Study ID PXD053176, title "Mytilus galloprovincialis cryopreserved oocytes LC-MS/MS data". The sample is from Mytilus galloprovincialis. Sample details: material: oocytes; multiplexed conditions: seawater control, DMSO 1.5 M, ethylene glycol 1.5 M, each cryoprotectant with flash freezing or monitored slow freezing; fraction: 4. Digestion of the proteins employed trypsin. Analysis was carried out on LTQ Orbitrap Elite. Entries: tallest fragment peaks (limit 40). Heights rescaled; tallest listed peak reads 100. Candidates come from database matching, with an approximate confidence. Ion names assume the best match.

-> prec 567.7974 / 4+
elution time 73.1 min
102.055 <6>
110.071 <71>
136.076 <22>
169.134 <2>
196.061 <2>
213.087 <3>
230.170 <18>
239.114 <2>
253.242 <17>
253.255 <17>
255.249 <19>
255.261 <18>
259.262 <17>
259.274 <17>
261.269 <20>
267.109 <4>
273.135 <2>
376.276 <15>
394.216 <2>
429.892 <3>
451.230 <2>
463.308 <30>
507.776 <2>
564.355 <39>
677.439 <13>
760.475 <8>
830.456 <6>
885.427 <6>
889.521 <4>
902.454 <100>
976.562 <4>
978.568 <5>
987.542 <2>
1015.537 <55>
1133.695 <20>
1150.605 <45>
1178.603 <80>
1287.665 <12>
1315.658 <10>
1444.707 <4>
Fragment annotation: 376.276 is y1 +K(tmt) | 463.308 is y2 +S | 564.355 is y3 +T | 677.439 is y4 +I | 394.216 is b5(2+) | 902.454 is b6 +D | 1015.537 is b7 +L | 1178.603 is b8 +Y | 1315.658 is b9 +H | 1444.707 is b10 +E | 760.475 is y5-64 | 889.521 is y6-64 | 885.427 is b6-17 | 987.542 is a7 | 1150.605 is a8 | 1287.665 is a9 | 239.114 is int. HE-28 | 267.109 is int. HE | 102.055 is imm E | 110.071 is imm H | 136.076 is imm Y | 230.170 is cleaved tag
Shortlist:
* (tmt)-TREGNDLYHEM(ox)ITSK(tmt) (confidence 99%)
Mods: a TMT 6/10/11-plex tag on the N-terminus, oxidation on M11 and a TMT 6/10/11-plex tag on K15
Elemental formula: C91[13C]8H160N24[15N]2O32S
Monoisotopic mass: 2267.1622 Da
Precursor mass error: -0.7 ppm
Explained intensity: 76%
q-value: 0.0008
From protein: ATP synthase subunit beta (MGAL_10B034457, A0A8B6H7T7)
Residues: 266-280
Precursor neutral mass: 2267.160 Da